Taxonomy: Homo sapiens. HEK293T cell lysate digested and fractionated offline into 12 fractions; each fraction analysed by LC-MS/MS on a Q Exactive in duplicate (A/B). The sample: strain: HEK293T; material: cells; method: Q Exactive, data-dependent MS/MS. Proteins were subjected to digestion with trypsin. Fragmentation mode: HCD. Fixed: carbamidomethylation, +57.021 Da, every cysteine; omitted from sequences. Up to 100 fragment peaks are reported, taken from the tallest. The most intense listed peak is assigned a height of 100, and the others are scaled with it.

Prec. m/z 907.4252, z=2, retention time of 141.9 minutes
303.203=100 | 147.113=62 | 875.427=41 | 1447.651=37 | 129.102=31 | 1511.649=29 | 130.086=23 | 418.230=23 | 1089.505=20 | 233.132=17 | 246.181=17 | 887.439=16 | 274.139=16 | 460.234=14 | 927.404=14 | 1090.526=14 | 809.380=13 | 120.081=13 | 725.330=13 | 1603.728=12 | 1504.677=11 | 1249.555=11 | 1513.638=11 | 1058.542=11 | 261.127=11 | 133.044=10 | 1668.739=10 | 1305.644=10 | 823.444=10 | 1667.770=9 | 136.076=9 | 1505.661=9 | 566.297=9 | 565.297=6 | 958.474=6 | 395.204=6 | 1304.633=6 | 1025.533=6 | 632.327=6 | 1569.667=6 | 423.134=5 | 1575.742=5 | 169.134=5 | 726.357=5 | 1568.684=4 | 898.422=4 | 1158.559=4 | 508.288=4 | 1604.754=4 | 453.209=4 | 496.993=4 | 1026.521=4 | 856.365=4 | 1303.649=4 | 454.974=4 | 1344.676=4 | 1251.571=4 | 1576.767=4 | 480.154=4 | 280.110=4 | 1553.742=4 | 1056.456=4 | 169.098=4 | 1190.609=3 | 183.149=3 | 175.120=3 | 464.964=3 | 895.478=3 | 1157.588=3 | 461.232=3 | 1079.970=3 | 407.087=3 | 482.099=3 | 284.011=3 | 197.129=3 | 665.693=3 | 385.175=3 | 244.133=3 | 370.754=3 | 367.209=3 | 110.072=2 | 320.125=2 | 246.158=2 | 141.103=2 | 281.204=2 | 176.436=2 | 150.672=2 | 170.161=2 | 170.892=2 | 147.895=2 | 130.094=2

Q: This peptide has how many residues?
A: 16 residues.

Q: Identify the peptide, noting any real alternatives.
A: M[Oxidation]LGNGRLEAMCFDGVK
Confidence in the match: 0.99

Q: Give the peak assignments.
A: 120.081 Imm-F, 129.102 y1-18, 130.086 y1-17, 133.044 Imm-C(cam), 147.113 y1, 197.129 b2-64, 233.132 a2, 246.181 y2, 261.127 b2, 303.203 y3, 320.125 int FDG, 418.230 y4, 423.134 int CFD, 480.154 int CFDG, 565.297 y5, 725.330 y6, 823.444 b8-64, 856.365 y7, 875.427 parent-64^2+, 887.439 b8, 898.422 parent-18^2+, 927.404 y8, 958.474 b9, 1056.456 y9, 1089.505 b10, 1249.555 b11, 1447.651 b13-64, 1504.677 b14-64, 1511.649 b13, 1553.742 y14, 1568.684 b14, 1603.728 b15-64

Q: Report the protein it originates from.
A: Eukaryotic translation initiation factor 1A, X-chromosomal (EIF1AX, P47813), residues 41 to 56.

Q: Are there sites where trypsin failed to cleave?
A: Missed after R6; count 1.

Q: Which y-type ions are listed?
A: y1, y2, y3, y4, y5, y6, y7, y8, y9 and y14.

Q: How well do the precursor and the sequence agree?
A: Referenced to the computed m/z of 907.4233, the error is +2.1 ppm.